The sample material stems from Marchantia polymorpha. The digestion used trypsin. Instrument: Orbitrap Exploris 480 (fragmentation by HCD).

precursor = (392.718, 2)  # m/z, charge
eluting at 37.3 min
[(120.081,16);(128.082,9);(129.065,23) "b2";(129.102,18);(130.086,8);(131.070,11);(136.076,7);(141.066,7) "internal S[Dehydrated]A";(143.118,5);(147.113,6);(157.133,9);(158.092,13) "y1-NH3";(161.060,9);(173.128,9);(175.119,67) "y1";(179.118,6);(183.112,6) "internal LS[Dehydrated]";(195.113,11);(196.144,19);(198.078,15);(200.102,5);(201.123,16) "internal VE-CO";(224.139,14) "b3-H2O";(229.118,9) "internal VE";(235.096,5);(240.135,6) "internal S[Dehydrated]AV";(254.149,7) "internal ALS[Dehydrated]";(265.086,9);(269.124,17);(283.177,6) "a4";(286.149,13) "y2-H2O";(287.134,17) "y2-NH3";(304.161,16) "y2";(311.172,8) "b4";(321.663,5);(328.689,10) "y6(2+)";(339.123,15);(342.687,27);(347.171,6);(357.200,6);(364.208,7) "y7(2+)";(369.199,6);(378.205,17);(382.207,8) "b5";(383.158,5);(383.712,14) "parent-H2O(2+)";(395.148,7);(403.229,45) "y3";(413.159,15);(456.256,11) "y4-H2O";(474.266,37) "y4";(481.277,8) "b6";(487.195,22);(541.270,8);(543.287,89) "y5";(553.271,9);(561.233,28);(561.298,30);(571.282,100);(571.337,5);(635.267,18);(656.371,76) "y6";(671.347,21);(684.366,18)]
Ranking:
  GALS[Dehydrated]AVER, 85%
Formula: C33H57N11O11
Theoretical neutral mass: 783.4239 Da
Bond coverage: 7 of 7
From protein: ATP synthase subunit alpha, mitochondrial (ATPA, P26854)
Position in protein: 120-127
Species: Marchantia polymorpha
Order not fixed by the main ion series: none